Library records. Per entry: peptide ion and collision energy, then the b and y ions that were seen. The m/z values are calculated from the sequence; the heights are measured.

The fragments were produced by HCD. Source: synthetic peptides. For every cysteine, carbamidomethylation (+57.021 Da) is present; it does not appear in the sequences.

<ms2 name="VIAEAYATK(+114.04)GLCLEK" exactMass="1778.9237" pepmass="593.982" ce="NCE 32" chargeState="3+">
<m_z>147.113 213.160 276.155 284.197 389.239 413.239 481.260 531.285 531.784 549.270 567.303 647.340 648.834 662.354 684.353 719.376 748.874 784.393 819.425 840.935 961.514 1062.561 1133.598 1296.662 1367.699</m_z>
<y>22 47 14 6 14 6 13 30 21 34 16 3 18 18 15 100 4 17 4 4 39 68 69 22 11</y>
<ann>"y1" "b2" "y2" "b3" "y3" "b4" "y7^2" "b9^2" "y8^2" "y4" "y9^2" "b6" "y10^2" "y5" "y11^2" "y6" "y12^2" "y13^2" "b8" "y14^2" "y7" "y8" "y9" "y10" "y11"</ann>
</ms2>

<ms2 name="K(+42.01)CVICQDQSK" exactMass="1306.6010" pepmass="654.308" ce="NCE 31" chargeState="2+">
<m_z>147.113 234.145 303.148 331.143 362.203 430.212 477.230 543.296 569.255 605.289 703.327 765.320 831.385 878.404 946.412 977.472 1074.471 1137.503</m_z>
<y>6 16 10 90 18 80 25 18 3 19 3 96 3 100 3 97 2 41</y>
<ann>"y1" "y2" "y5^2" "b2" "y3" "b3" "y4" "b4" "y9^2" "y5" "b5" "y6" "b6" "y7" "b7" "y8" "b8" "y9"</ann>
</ms2>

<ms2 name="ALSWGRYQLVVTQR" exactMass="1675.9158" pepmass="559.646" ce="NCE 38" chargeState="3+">
<m_z>175.119 185.128 252.150 272.160 303.178 404.225 503.294 515.261 581.838 602.362 610.349 703.389 715.446 746.905 803.447 843.505 1006.568 1075.568</m_z>
<y>26 22 2 3 4 17 31 2 2 20 30 27 11 100 3 4 8 2</y>
<ann>"y1" "b2" "y4^2" "b3" "y2" "y3" "y4" "b5" "y9^2" "y5" "y10^2" "y11^2" "y6" "y12^2" "y13^2" "y7" "y8" "b9"</ann>
</ms2>

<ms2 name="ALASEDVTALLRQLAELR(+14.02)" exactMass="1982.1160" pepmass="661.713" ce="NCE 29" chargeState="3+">
<m_z>185.128 189.135 256.166 302.219 343.198 450.275 502.298 506.817 563.359 598.877 649.401 698.935 756.449 820.970 864.486 900.005 956.547</m_z>
<y>81 4 17 16 4 2 2 3 4 7 23 16 29 23 60 100 1</y>
<ann>"b2" "y1" "b3" "y2" "b4" "y7^2" "y4" "y8^2" "y9^2" "y10^2" "y11^2" "y12^2" "y13^2" "y14^2" "y15^2" "y16^2" "y17^2"</ann>
</ms2>

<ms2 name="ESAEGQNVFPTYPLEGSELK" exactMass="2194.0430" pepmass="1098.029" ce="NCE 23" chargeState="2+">
<m_z>389.239 533.293 602.242 662.336 716.285 815.353 872.472 962.421 989.991 1033.507 1035.536 1233.636 1323.585 1380.705 1479.773 1593.816</m_z>
<y>2 6 6 2 4 31 39 36 2 2 10 100 10 56 3 8</y>
<ann>"y3" "y5" "b6" "y6" "b7" "b8" "y8" "b9" "y18^2" "y19^2" "y9" "y11" "b12" "y12" "y13" "y14"</ann>
</ms2>

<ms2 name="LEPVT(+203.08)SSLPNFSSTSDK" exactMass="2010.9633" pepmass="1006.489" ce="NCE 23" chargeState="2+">
<m_z>147.113 243.134 262.140 340.187 349.172 439.255 450.219 537.251 624.284 771.352 885.426 982.448 1095.532 1182.564 1269.596 1573.723</m_z>
<y>1 15 1 6 2 12 2 5 7 3 68 100 16 15 22 4</y>
<ann>"y1" "b2" "y2" "b3" "y3" "b4" "y4" "y5" "y6" "y7" "y15^2" "y9" "y10" "y11" "y12" "y13"</ann>
</ms2>

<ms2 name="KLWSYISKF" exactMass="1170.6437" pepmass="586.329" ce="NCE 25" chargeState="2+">
<m_z>166.086 242.186 294.181 381.213 428.266 494.297 503.790 515.298 522.282 657.361 678.361 744.393 791.445 878.477 930.472 1006.572 1043.556</m_z>
<y>30 22 25 30 19 11 12 8 9 11 17 30 64 67 100 25 55</y>
<ann>"y1" "b2" "y2" "y3" "b3" "y4" "b8^2" "b4" "y8^2" "y5" "b5" "y6" "b6" "b7" "y7" "b8" "y8"</ann>
</ms2>

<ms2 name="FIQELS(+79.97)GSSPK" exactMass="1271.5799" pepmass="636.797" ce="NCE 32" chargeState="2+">
<m_z>147.113 244.166 261.160 331.198 389.218 475.251 642.249 884.376 1012.435</m_z>
<y>86 100 95 47 39 55 44 31 34</y>
<ann>"y1" "y2" "b2" "y3" "b3" "y5" "y6" "y8" "y9"</ann>
</ms2>

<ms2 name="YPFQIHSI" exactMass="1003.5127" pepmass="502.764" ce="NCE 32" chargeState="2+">
<m_z>110.071 132.102 219.134 261.123 356.193 393.700 421.232 437.216 469.277 536.250 597.336 649.334 744.404 786.393 841.457</m_z>
<y>24 20 51 17 60 12 100 4 15 5 24 6 64 6 36</y>
<ann>"Imm-H" "y1" "y2" "b2" "y3" "b6^2" "y7^2" "b7^2" "y4" "b4" "y5" "b5" "y6" "b6" "y7"</ann>
</ms2>